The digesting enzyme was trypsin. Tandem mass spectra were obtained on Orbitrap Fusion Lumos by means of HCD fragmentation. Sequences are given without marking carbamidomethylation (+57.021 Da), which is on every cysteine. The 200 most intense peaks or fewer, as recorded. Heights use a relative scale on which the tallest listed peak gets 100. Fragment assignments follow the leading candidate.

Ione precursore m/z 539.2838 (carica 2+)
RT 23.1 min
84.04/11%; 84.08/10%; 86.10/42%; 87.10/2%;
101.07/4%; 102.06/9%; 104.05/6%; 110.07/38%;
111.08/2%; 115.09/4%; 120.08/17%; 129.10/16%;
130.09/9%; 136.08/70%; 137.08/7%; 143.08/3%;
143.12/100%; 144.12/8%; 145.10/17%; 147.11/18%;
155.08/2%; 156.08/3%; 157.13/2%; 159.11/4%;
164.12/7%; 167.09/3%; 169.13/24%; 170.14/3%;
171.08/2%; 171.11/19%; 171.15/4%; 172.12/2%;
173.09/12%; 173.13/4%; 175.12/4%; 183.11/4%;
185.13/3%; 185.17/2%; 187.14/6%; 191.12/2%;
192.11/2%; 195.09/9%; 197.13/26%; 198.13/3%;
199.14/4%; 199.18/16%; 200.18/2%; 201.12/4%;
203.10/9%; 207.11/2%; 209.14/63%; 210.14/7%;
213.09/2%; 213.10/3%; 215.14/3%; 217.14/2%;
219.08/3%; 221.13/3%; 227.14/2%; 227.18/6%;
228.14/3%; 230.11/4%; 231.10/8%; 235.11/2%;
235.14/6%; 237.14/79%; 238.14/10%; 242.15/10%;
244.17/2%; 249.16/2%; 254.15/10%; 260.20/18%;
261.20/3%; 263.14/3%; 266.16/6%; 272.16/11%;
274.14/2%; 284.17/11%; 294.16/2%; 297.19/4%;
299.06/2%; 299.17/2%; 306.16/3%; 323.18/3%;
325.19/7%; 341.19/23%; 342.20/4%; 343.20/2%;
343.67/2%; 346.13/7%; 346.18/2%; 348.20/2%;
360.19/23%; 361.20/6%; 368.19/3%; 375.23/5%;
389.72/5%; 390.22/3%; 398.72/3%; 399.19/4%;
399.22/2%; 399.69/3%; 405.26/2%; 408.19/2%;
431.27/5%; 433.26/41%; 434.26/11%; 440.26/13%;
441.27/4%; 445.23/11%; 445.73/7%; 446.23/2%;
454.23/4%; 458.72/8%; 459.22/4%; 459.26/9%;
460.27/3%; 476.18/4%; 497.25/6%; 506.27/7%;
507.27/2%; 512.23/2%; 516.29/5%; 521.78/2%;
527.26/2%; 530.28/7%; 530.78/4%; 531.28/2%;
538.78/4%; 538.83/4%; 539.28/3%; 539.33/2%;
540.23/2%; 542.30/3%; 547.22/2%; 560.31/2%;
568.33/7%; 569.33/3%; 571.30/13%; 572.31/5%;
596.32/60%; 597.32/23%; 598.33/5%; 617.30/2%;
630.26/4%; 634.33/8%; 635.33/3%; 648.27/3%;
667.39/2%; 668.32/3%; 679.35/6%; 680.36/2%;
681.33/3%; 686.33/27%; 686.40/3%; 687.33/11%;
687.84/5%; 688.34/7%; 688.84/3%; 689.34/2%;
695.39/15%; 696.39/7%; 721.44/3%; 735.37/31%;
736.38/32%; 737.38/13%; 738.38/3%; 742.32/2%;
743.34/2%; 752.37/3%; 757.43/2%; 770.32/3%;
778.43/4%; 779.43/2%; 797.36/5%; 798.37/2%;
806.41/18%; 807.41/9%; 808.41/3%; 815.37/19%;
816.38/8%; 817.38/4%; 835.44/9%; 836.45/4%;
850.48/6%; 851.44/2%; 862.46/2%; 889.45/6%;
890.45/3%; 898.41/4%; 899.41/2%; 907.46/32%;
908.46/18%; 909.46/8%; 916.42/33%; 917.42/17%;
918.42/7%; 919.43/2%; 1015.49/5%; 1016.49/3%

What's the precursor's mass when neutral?
1076.553 Da, from (m/z − 1.00728) × 2.

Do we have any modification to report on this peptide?
No, there is none to report.

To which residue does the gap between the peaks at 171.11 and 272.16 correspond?
Spacing 101.05 -> threonine (T), residue mass 101.05.

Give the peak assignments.
147.11 -> y1; 260.20 -> y2; 375.23 -> y3; 506.27 -> y4; 634.33 -> y5; 735.37 -> y6; 368.19 -> y6(2+); 806.41 -> y7; 907.46 -> y8; 454.23 -> y8(2+); 171.11 -> b2; 272.16 -> b3; 129.10 -> y1-18; 130.09 -> y1-17; 617.30 -> y5-17; 889.45 -> y8-18; 445.23 -> y8-18(2+); 254.15 -> b3-18; 325.19 -> b4-18; 143.12 -> a2; 244.17 -> a3; 530.28 -> precursor-18(2+); 274.14 -> int(TAT); 476.18 -> int(TQMD); 84.04 -> Imm-Q-17; 84.08 -> Imm-K-17; 86.10 -> Imm-L/I; 101.07 -> Imm-Q; 104.05 -> Imm-M; 87.10 -> Imm-L/I 13C; 144.12 -> a2 13C; 172.12 -> b2 13C; 261.20 -> y2 13C; 445.73 -> y8-18(2+) 13C; 446.23 -> y8-18(2+) 13C2; 507.27 -> y4 13C; 530.78 -> precursor-18(2+) 13C; 531.28 -> precursor-18(2+) 13C2; 635.33 -> y5 13C; 807.41 -> y7 13C; 808.41 -> y7 13C2; 890.45 -> y8-18 13C; 908.46 -> y8 13C; 909.46 -> y8 13C2

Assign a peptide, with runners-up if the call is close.
GITATQMDIK 0.99
Apparently also in the isolation window: AAVVGYGNIGR (2+, m/z 538.80): 143.08 -> b2; 175.12 -> y1; 242.15 -> b3; 516.29 -> y5; 679.35 -> y6; 736.38 -> y7; 835.44 -> y8